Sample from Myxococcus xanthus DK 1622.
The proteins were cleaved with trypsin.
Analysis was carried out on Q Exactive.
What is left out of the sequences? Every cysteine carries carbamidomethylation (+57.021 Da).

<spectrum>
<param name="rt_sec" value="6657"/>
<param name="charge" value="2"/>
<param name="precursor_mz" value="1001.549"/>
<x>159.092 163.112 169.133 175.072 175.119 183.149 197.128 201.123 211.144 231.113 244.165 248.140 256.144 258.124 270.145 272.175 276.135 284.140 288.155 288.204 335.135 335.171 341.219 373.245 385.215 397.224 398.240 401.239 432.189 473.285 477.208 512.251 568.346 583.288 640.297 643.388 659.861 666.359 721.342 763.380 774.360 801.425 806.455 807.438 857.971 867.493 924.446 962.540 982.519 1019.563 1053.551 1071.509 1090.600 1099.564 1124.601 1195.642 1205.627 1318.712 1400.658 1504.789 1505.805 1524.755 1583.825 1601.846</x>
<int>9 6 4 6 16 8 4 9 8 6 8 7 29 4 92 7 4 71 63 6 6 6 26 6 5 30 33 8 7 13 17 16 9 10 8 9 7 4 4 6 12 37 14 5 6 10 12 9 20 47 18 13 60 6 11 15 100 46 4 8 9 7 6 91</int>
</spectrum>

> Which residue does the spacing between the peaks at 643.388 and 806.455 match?
The residue matching the gap of 163.067 is tyrosine (Y), residue mass 163.063.

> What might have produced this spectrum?
#1 SSILPWLDAGGVYAVANLR: 0.90

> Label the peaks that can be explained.
W immonium at 159.092; b2 at 175.072; y1 at 175.119; int LP-28 at 183.149; int SI at 201.123; int LP at 211.144; int PW-28 at 256.144; b3-18 at 270.145; int PW at 284.140; b3 at 288.155; y2 at 288.204; a4 at 373.245; int LPW at 397.224; int VANL at 398.240; b4 at 401.239; y4 at 473.285; int PWLD at 512.251; int PWLDA at 583.288; y6 at 643.388; y13(2+) at 659.861; b6-18 at 666.359; y15(2+) at 801.425; y7 at 806.455; y16(2+) at 857.971; y9 at 962.540; y10 at 1019.563; y11 at 1090.600; y12 at 1205.627; y13 at 1318.712; y14 at 1504.789; y14 isotope at 1505.805; y15-18 at 1583.825; y15 at 1601.846

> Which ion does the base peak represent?
Peak at m/z 1205.627, assigned y12: the last 12 residues (DAGGVYAVANLR), charge 1+.

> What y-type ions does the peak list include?
y1, y2, y4, y6, y7, y9, y10, y11, y12, y13, y14, y15 and y16.

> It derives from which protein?
prolyl oligopeptidase (pep, Q1DAS8), residues 466 to 484.